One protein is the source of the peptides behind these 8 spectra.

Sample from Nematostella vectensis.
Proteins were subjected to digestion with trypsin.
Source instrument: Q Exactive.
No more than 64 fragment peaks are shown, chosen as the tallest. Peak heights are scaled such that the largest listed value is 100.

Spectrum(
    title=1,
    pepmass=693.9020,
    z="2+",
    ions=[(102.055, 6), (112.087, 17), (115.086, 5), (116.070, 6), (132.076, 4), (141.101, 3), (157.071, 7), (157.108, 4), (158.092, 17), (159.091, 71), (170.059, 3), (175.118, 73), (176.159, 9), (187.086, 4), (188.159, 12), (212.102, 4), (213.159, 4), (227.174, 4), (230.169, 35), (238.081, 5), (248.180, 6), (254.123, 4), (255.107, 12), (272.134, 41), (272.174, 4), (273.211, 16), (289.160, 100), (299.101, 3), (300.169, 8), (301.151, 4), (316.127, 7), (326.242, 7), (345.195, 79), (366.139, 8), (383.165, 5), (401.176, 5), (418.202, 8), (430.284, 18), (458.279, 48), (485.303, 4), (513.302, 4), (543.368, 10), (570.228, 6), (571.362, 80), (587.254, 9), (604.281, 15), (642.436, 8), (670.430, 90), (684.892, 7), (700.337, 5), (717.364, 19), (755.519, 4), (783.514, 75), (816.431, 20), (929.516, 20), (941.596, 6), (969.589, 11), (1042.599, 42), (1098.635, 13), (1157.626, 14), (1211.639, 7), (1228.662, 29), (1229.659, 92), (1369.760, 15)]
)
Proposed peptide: [TMT6plex]-DLLVLWENR
Probability correct: 99%
Peaks accounted for:
175.12: y1
289.16: y2
418.20: y3
604.28: y4
717.36: y5
816.43: y6
929.52: y7
1042.60: y8
345.20: b1
458.28: b2
571.36: b3
670.43: b4
783.51: b5
969.59: b6
1098.64: b7
157.11: y1-H2O
158.09: y1-NH3
272.13: y2-NH3
401.18: y3-NH3
587.25: y4-NH3
700.34: y5-NH3
430.28: a2
543.37: a3
642.44: a4
755.52: a5
941.60: a6
684.89: precursor-H2O^2+
213.16: int(LV)
227.17: int(LL)
272.17: int(LW-CO)
300.17: int(LW)
316.13: int(WE)
326.24: int(LLV)
102.06: imm E
112.09: imm R-NH3
159.09: imm W
230.17: whole tag

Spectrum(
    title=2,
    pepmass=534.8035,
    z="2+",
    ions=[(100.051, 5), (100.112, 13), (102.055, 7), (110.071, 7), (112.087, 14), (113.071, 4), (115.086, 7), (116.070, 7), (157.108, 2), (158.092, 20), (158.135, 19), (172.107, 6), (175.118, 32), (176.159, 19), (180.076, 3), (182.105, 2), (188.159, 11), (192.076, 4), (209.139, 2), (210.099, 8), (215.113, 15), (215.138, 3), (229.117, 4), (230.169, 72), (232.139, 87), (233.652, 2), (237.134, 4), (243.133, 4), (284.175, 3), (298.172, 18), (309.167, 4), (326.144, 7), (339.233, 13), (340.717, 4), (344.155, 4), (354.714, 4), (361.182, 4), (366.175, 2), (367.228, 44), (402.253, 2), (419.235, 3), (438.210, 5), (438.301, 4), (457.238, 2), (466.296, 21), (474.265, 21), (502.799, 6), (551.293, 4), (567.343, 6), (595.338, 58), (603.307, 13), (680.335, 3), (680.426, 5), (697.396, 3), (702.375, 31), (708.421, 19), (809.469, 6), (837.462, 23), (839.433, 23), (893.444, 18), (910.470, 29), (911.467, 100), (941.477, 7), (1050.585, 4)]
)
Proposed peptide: [TMT6plex]-HVEIEGR
Probability correct: 99%
Peaks accounted for:
175.12: y1
232.14: y2
361.18: y3
474.27: y4
603.31: y5
702.38: y6
367.23: b1
466.30: b2
595.34: b3
708.42: b4
354.71: b4^2+
837.46: b5
419.24: b5^2+
157.11: y1-H2O
158.09: y1-NH3
215.11: y2-NH3
344.16: y3-NH3
457.24: y4-NH3
339.23: a1
438.30: a2
567.34: a3
680.43: a4
809.47: a5
215.14: int(EI-CO)
229.12: int(VE)
243.13: int(EI)
102.06: imm E
110.07: imm H
112.09: imm R-NH3
230.17: whole tag

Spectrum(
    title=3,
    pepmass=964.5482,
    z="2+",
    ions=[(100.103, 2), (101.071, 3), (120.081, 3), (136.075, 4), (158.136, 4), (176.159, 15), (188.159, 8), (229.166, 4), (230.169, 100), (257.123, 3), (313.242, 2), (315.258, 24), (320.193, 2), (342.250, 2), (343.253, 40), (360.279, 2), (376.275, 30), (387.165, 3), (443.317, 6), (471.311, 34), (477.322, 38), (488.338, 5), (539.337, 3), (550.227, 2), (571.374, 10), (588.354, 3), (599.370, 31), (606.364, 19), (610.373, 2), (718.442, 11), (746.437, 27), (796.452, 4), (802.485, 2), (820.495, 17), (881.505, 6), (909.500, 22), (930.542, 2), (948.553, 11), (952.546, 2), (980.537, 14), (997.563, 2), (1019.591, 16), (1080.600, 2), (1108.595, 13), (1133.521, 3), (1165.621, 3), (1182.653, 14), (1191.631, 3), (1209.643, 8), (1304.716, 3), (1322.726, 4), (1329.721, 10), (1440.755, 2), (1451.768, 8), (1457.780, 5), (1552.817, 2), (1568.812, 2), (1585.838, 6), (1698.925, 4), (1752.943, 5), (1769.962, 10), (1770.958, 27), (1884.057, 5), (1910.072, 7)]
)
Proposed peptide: [TMT6plex]-LQQFYAQTLETK[TMT6plex]
Probability correct: 99%
Peaks accounted for:
376.28: y1
477.32: y2
606.36: y3
820.50: y5
948.55: y6
1019.59: y7
1182.65: y8
1329.72: y9
1457.78: y10
1585.84: y11
343.25: b1
471.31: b2
599.37: b3
746.44: b4
909.50: b5
980.54: b6
1108.60: b7
1209.64: b8
1322.73: b9
1451.77: b10
1552.82: b11
588.35: y3-H2O
802.49: y5-H2O
930.54: y6-H2O
1165.62: y8-NH3
1440.76: y10-NH3
1568.81: y11-NH3
1191.63: b8-H2O
1304.72: b9-H2O
315.26: a1
443.32: a2
571.37: a3
718.44: a4
881.51: a5
952.55: a6
1080.60: a7
257.12: int(QQ)
101.07: imm Q
120.08: imm F
136.08: imm Y
230.17: whole tag

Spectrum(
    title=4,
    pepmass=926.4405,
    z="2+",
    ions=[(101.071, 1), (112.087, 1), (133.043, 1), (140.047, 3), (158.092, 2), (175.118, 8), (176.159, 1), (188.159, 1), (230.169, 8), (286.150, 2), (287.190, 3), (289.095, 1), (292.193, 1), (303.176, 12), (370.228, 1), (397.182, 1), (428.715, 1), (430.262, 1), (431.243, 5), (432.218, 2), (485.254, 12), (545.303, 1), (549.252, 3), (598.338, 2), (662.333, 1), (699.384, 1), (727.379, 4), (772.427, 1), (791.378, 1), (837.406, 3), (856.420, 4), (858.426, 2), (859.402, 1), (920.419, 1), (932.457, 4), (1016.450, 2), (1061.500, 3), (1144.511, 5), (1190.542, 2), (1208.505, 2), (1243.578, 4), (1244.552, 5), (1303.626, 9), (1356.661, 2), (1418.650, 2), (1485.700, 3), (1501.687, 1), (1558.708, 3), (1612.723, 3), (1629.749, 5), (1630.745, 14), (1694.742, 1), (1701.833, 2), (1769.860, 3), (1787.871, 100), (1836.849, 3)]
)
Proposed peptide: [TMT6plex]-GM[Oxidation]DLEEC[Carbamidomethyl]QVIEQR
Probability correct: 99%
Peaks accounted for:
175.12: y1
303.18: y2
432.22: y3
545.30: y4
772.43: y6
932.46: y7
1061.50: y8
1190.54: y9
1303.63: y10
1418.65: y11
287.19: b1
549.25: b3
662.33: b4
791.38: b5
920.42: b6
1208.51: b8
158.09: y1-NH3
286.15: y2-NH3
1501.69: y12-CH4SO
370.23: b2-CH4SO
485.25: b3-CH4SO
598.34: b4-CH4SO
727.38: b5-CH4SO
856.42: b6-CH4SO
1016.45: b7-CH4SO
1144.51: b8-CH4SO
1243.58: b9-CH4SO
1356.66: b10-CH4SO
1485.70: b11-CH4SO
101.07: imm Q
112.09: imm R-NH3
133.04: imm C(cam)
230.17: whole tag

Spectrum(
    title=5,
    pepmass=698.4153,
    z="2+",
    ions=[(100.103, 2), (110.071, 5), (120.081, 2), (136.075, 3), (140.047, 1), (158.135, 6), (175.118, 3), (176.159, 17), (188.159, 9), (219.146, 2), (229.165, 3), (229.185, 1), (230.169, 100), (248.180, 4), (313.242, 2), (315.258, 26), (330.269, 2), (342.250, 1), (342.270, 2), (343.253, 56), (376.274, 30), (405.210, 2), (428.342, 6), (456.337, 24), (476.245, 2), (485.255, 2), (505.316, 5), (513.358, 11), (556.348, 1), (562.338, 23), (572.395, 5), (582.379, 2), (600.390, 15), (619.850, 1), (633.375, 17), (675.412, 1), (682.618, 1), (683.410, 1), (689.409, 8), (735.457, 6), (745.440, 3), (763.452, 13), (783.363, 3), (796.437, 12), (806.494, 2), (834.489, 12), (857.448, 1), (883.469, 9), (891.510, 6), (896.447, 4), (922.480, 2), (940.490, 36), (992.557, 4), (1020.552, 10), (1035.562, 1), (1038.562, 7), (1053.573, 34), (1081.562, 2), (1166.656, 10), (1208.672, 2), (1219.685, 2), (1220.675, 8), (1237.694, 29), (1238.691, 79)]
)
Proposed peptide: [TMT6plex]-LLGSYAGEK[TMT6plex]
Probability correct: 99%
Peaks accounted for:
376.27: y1
505.32: y2
562.34: y3
633.38: y4
796.44: y5
883.47: y6
940.49: y7
1053.57: y8
343.25: b1
456.34: b2
513.36: b3
600.39: b4
763.45: b5
834.49: b6
891.51: b7
1020.55: b8
922.48: y7-H2O
1035.56: y8-H2O
582.38: b4-H2O
745.44: b5-H2O
315.26: a1
428.34: a2
572.40: a4
735.46: a5
806.49: a6
992.56: a8
689.41: precursor-H2O^2+
136.08: imm Y
230.17: whole tag

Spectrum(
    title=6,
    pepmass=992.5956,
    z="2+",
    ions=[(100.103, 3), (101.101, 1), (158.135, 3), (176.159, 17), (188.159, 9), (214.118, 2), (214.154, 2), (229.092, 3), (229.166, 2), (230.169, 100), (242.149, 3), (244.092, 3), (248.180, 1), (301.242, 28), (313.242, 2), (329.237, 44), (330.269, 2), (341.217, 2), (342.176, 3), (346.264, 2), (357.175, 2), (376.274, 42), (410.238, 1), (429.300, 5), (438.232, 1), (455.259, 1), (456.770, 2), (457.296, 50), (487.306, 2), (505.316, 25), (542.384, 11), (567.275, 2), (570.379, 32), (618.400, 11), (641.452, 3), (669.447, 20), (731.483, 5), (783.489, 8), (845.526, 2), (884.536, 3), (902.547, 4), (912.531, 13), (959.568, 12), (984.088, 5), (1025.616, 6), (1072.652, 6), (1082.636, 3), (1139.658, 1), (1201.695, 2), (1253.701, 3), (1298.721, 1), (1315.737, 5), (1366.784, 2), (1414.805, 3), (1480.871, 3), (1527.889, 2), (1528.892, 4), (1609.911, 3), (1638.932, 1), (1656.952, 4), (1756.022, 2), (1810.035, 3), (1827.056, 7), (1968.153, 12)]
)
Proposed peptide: [TMT6plex]-VQLVNELGGNLIEK[TMT6plex]
Probability correct: 99%
Peaks accounted for:
376.27: y1
505.32: y2
618.40: y3
731.48: y4
845.53: y5
902.55: y6
959.57: y7
1072.65: y8
1201.70: y9
1315.74: y10
1414.81: y11
1527.89: y12
329.24: b1
457.30: b2
570.38: b3
669.45: b4
783.49: b5
912.53: b6
1025.62: b7
1082.64: b8
1139.66: b9
1253.70: b10
1366.78: b11
487.31: y2-H2O
884.54: y6-H2O
1298.72: y10-NH3
1638.93: y13-NH3
301.24: a1
429.30: a2
542.38: a3
641.45: a4
984.09: precursor-NH3^2+
214.12: int(VN)
214.15: int(QL-CO)
229.09: int(GGN)
242.15: int(QL)
244.09: int(NE)
341.22: int(QLV)
342.18: int(LGGN)
357.18: int(NEL)
455.26: int(QLVN)
230.17: whole tag

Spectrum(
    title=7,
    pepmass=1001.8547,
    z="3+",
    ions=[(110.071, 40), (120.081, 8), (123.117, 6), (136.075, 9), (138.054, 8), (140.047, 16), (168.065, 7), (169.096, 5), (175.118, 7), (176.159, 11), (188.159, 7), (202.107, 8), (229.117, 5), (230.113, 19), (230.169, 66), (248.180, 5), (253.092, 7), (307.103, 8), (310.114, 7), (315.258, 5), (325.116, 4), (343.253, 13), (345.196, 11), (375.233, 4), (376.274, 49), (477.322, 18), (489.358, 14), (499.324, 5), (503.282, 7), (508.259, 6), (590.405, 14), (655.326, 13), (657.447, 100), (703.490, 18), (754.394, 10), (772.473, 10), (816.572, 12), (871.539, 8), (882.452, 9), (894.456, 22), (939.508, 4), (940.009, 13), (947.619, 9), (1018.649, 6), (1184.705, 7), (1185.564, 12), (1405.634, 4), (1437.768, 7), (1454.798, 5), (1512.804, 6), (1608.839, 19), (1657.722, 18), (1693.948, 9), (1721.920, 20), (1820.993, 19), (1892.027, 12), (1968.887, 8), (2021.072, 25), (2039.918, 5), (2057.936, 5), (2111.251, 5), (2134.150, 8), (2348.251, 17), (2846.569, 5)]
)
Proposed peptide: [TMT6plex]-DYFVQSTDYGHDLNTAMILLTK[TMT6plex]
Probability correct: 99%
Peaks accounted for:
376.27: y1
477.32: y2
590.41: y3
703.49: y4
816.57: y5
947.62: y6
1018.65: y7
345.20: b1
508.26: b2
655.33: b3
754.39: b4
882.45: b5
1185.56: b8
1405.63: b10
1657.72: b12
1968.89: b15-NH3
2039.92: b16-NH3
310.11: int(GHD)
110.07: imm H
120.08: imm F
136.08: imm Y
230.17: whole tag

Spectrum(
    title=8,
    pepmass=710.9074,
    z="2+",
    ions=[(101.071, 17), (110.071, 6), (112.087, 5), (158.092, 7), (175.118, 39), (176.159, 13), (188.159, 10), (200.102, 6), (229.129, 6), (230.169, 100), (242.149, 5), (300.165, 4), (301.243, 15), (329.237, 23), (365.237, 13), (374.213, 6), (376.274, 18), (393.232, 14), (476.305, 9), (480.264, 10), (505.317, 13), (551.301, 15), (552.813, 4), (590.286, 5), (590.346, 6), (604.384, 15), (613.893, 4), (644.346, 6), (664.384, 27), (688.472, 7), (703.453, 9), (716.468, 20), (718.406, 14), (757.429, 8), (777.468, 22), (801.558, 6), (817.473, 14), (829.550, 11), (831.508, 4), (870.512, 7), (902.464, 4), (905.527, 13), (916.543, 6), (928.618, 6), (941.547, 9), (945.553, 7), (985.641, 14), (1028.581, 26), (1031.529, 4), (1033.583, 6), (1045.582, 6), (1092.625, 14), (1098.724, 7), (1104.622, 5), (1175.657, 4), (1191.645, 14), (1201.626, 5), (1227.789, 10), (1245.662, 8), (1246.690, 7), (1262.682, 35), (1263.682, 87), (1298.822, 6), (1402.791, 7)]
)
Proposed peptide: [TMT6plex]-YSALLQQAAAR
Probability correct: 99%
Peaks accounted for:
175.12: y1
644.35: y6
757.43: y7
870.51: y8
941.55: y9
1028.58: y10
393.23: b1
480.26: b2
551.30: b3
664.38: b4
777.47: b5
905.53: b6
1033.58: b7
1104.62: b8
1175.66: b9
1246.69: b10
158.09: y1-NH3
229.13: y2-NH3
300.17: y3-NH3
365.24: a1
101.07: imm Q
112.09: imm R-NH3
230.17: whole tag

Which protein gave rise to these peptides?
Spectrin beta chain (NEMVEDRAFT_v1g165235, A7S1C0).